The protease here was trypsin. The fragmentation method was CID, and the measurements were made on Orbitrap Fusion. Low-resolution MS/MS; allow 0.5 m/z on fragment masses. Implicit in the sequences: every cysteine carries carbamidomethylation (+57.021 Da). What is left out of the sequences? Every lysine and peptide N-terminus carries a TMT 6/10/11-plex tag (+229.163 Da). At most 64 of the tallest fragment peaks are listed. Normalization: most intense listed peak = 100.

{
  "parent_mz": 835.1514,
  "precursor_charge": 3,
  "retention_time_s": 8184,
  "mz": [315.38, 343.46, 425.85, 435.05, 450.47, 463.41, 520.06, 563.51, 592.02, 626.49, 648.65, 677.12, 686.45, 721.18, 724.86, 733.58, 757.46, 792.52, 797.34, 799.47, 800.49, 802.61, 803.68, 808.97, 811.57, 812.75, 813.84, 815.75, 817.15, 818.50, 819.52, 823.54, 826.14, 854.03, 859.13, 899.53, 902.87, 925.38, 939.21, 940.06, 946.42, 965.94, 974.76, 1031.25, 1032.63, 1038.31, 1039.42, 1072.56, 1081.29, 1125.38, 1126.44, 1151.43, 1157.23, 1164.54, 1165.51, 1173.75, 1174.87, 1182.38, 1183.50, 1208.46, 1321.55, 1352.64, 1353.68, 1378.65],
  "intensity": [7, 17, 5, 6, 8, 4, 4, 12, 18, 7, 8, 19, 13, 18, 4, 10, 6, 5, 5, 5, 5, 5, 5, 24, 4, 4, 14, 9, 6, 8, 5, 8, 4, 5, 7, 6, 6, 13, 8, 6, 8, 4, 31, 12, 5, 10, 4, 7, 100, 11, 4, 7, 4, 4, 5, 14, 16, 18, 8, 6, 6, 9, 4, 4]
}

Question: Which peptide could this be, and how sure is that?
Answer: LPGEGNAGLLGLGPEAAAPGKR
Certainty: 99%

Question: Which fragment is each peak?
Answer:
686.45  y4
757.46  y5
899.53  y7
1125.38  y9
1182.38  y10
592.02  y10 2+
1352.64  y12
677.12  y12 2+
733.58  y13 2+
818.50  y15 2+
854.03  y16 2+
1032.63  y20 2+
1081.29  y21 2+
721.18  y21 3+
797.34  b6
925.38  b8
1038.31  b9
1151.43  b10
1208.46  b11
1321.55  b12
1378.65  b13
1164.54  y10-H2O
563.51  y9 2+ or y16-H2O 3+
1039.42  b9 13C
1126.44  y9 13C
1183.50  y10 13C
1353.68  y12 13C

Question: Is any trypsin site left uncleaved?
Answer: 1, after K21.

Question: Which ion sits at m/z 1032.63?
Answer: Ion: y20 2+. m/z: 1032.63. Corresponds to the last 20 residues (GEGNAGLLGLGPEAAAPGKR), charge 2+.

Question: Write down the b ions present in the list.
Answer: b6, b8, b9, b10, b11, b12 and b13.